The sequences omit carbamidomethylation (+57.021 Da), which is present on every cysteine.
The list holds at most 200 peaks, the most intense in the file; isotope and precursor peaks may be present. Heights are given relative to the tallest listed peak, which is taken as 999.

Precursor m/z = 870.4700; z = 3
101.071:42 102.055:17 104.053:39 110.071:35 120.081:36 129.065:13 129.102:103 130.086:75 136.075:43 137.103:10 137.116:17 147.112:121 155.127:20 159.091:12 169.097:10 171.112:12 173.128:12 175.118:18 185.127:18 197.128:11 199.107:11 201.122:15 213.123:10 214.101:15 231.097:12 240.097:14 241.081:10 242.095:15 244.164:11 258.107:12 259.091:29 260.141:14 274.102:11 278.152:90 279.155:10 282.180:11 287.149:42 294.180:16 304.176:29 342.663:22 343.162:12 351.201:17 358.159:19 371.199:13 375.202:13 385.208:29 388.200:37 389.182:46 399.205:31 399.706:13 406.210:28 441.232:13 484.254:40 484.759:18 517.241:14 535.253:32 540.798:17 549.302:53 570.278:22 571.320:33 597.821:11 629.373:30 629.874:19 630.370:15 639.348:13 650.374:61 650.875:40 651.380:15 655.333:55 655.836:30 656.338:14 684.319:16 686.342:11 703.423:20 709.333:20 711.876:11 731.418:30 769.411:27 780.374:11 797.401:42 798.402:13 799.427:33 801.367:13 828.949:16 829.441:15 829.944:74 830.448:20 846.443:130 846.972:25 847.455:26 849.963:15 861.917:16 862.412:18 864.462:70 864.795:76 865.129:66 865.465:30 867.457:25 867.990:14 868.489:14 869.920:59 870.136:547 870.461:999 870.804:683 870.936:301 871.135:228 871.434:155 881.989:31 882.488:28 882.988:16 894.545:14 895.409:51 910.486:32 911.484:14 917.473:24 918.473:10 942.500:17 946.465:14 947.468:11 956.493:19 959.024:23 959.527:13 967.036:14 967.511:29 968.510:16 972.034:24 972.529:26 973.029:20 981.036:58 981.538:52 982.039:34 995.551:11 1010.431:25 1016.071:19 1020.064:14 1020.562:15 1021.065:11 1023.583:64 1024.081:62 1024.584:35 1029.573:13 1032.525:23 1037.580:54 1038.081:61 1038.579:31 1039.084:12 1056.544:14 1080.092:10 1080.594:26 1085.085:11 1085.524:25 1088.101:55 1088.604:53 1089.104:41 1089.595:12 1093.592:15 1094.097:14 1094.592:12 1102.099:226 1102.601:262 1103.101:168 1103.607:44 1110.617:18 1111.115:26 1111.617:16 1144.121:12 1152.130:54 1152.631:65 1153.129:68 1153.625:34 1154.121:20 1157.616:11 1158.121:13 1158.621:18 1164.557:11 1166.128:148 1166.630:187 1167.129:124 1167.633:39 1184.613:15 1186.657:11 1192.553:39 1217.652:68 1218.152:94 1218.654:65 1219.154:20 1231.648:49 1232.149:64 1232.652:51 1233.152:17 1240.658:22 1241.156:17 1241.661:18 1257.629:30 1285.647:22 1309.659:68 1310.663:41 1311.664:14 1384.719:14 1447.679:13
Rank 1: FRHENIIGINDIIRAPTIEQMK as its M+1 isotope (confidence 90%)
Modifications: none; Calculated mass: 2607.3955 Da; Protein match: Mitogen-activated protein kinase 1 (MAPK1, P28482); Protein positions: 78-99; Order taken from the database: F1-R2, I13-R14, P16-T17
Ion assignments: 147.112 y1; 278.152 y2; 406.210 y3; 535.253 y4; 846.443 y7; 917.473 y8; 1186.657 y10; 650.374 y11++; 849.963 y15++; 1020.064 y18++; 304.176 b2; 441.232 b3; 570.278 b4; 684.319 b5; 342.663 b5++; 797.401 b6; 399.205 b6++; 910.486 b7; 967.511 b8; 484.254 b8++; 1080.594 b9; 540.798 b9++; 597.821 b10++; 1309.659 b11; 655.333 b11++; 711.876 b12++; 881.989 b15++; 981.036 b17++; 1037.580 b18++; 1102.099 b19++; 1166.128 b20++; 1231.648 b21++; 129.102 y1-H2O; 130.086 y1-NH3; 260.141 y2-H2O; 388.200 y3-H2O; 389.182 y3-NH3; 517.241 y4-H2O; 1056.544 y9-NH3; 1144.121 y20-H2O++; 287.149 b2-NH3; 780.374 b6-NH3; 972.034 b17-H2O++; 1093.592 b19-NH3++; 1157.616 b20-NH3++; 769.411 a6; 882.488 a7; 864.462 prec-NH3+++; 870.136 prec+++; 169.097 int(AP); 171.112 int(IG); 199.107 int(PT); 240.097 int(EQ-H2O); 258.107 int(EQ); 343.162 int(IND); 101.071 imm(Q); 102.055 imm(E); 104.053 imm(M); 110.071 imm(H); 120.081 imm(F); 279.155 y2 isotope; 399.706 b6++ isotope; 484.759 b8++ isotope; 650.875 y11++ isotope; 651.380 y11++ 2nd isotope; 655.836 b11++ isotope; 656.338 b11++ 2nd isotope; 798.402 b6 isotope; 864.795 prec-NH3+++ isotope; 865.129 prec-NH3+++ 2nd isotope; 865.465 prec-NH3+++ 3rd isotope; 911.484 b7 isotope; 918.473 y8 isotope; 968.510 b8 isotope; 972.529 b17-H2O++ isotope; 973.029 b17-H2O++ 2nd isotope; 981.538 b17++ isotope; 982.039 b17++ 2nd isotope; 1020.562 y18++ isotope; 1021.065 y18++ 2nd isotope; 1038.081 b18++ isotope; 1038.579 b18++ 2nd isotope; 1039.084 b18++ 3rd isotope; 1094.097 b19-NH3++ isotope; 1094.592 b19-NH3++ 2nd isotope; 1102.601 b19++ isotope; 1103.101 b19++ 2nd isotope; 1103.607 b19++ 3rd isotope; 1158.121 b20-NH3++ isotope; 1158.621 b20-NH3++ 2nd isotope; 1166.630 b20++ isotope; 1167.129 b20++ 2nd isotope; 1167.633 b20++ 3rd isotope; 1232.149 b21++ isotope; 1232.652 b21++ 2nd isotope; 1233.152 b21++ 3rd isotope; 1310.663 b11 isotope; 1311.664 b11 2nd isotope

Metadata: In terms of species, the sample is from Homo sapiens. The proteins were cleaved with trypsin. Precursor fragmentation: HCD.